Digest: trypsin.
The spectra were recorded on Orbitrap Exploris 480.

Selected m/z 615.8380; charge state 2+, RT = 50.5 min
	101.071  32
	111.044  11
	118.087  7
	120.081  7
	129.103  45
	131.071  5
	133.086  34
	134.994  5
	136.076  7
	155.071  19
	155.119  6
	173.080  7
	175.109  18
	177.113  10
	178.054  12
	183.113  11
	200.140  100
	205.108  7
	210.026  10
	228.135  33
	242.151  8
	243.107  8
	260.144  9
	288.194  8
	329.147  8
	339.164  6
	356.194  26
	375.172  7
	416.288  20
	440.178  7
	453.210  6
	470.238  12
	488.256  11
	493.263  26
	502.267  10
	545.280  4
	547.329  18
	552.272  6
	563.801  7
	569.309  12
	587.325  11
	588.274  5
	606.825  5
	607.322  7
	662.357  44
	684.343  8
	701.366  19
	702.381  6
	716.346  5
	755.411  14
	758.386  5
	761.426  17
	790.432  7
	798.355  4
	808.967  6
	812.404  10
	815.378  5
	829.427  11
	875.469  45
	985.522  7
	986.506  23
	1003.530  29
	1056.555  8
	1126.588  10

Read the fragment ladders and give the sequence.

Taking the precursor at m/z 615.8380 with its charge of 2+, we get a neutral mass of 1229.661 Da.

In the y series, reading runs from the C-terminus and begins at water plus a proton (19.018):
y1 118.087: +99.069 = V
y2 175.109: +57.022 = G
y3 288.194: +113.085 = L/I
y4 416.288: +128.094 = K
y5 547.329: +131.041 = M
y6 662.357: +115.028 = D
y7 761.426: +99.069 = V
y8 875.469: +114.043 = N
y9 1003.530: +128.061 = Q
From the final y ion to the full peptide (MH+): 227.14 = a gap, perhaps A + R, or L/I + N, or Q + V

Reading from the N-terminal end, the b series starts at a proton (1.007):
b2 228.135: +227.128 = a gap, perhaps A + R, or L/I + N, or Q + V
b3 356.194: +128.059 = Q
b4 470.238: +114.044 = N
b5 569.309: +99.071 = V
b7 815.378: +246.069 = a gap, perhaps D + M
b9 1056.555: +241.177 = a gap, perhaps K + L/I
MH+ less water exceeds the last b ion by 156.10, corresponding to a gap, perhaps R, or G + V

The steps fix <227.128>QNVDMKLGV, where a mass stands for residues that they leave open. Each L may be isoleucine.

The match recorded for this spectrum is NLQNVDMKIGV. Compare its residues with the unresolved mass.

227.128: NL, 227.127 by calculation
The whole peptide comes to 1229.644 Da, against 1229.661 measured.

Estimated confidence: almost certain, 99%
Annotation:
118.087	y1
175.109	y2
288.194	y3
416.288	y4
547.329	y5
662.357	y6
761.426	y7
875.469	y8
1003.530	y9
502.267	y9(2+)
228.135	b2
356.194	b3
470.238	b4
569.309	b5
815.378	b7
1056.555	b9
985.522	y9-H2O
986.506	y9-NH3
493.263	y9-H2O(2+)
339.164	b3-NH3
453.210	b4-NH3
798.355	b7-NH3
200.140	a2
606.825	p-H2O(2+)
607.322	p-NH3(2+)
242.151	int(LQ)
260.144	int(MK)
329.147	int(NVD)
375.172	int(DMK)
488.256	int(DMKI)
101.071	immonium Q